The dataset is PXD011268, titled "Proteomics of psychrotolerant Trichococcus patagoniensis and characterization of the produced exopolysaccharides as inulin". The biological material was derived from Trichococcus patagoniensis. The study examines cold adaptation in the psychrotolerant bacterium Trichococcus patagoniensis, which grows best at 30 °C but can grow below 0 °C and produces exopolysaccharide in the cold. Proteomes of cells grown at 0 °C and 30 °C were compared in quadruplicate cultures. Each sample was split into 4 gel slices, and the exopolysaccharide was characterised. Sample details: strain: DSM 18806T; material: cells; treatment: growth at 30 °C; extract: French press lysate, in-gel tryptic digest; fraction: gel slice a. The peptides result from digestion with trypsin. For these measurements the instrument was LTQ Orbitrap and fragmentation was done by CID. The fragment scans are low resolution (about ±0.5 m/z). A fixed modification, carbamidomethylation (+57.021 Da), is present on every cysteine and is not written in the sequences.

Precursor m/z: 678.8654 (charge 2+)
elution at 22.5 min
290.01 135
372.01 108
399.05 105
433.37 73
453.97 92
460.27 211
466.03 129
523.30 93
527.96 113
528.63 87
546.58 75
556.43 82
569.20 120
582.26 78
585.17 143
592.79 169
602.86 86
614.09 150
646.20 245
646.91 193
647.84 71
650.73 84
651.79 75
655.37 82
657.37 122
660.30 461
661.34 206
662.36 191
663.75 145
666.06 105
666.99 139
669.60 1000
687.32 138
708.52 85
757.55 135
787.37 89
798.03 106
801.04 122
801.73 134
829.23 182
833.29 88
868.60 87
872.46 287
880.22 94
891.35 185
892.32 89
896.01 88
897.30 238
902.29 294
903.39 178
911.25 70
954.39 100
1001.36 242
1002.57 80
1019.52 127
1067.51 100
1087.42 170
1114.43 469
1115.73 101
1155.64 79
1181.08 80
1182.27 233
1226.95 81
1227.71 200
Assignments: 290.01 is y2 +DR, 460.27 is y4 +GI, 687.32 is y6 +QV, 872.46 is y8 +AN, 592.79 is y11^2 +QAI, 372.01 is b4, 897.30 is b9, 954.39 is b10 +G, 1067.51 is b11 +I, 669.60 is p-H2O^2
Hits:
* TAQAIANQVGIDR (0.99)
PTMs: none | Molecular formula: C56H97N19O20 | Theoretical neutral mass: 1355.7157 Da | Error: +0.4 ppm | Share of listed intensity explained: 25% | Bonds covered: 7 of 12 | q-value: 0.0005 | From protein: Copper-exporting P-type ATPase (C8U37_1256, A0A2T5IAT8) | Residues: 663-675 | Precursor neutral mass: 1355.716 Da | Stretches of unproven order: T1-A2, Q3-A4, A6-N7, Q8-V9, D12-R13